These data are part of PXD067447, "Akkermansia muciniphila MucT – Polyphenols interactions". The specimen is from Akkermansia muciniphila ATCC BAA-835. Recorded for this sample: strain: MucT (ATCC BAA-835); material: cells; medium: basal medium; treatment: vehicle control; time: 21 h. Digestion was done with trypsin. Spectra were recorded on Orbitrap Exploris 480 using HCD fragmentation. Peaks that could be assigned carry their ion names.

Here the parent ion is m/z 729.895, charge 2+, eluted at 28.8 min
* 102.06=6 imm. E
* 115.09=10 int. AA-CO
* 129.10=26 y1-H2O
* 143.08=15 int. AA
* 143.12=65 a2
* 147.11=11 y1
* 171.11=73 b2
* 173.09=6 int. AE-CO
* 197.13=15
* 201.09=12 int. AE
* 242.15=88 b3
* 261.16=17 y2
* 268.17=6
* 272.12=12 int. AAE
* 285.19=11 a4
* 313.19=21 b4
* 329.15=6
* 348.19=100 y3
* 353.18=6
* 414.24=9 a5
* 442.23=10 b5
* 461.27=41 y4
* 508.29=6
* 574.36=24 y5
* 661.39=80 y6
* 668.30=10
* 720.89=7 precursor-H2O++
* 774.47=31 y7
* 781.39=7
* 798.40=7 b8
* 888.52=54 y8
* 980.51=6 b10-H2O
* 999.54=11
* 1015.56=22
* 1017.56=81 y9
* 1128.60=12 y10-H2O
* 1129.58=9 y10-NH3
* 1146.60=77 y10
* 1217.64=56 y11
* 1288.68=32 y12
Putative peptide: GLAAEENLSLISNK
Confidence: 0.99
Modifications: none
Backbone bonds with an ion: 12 of 13
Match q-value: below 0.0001
Observed mass: 1457.775 Da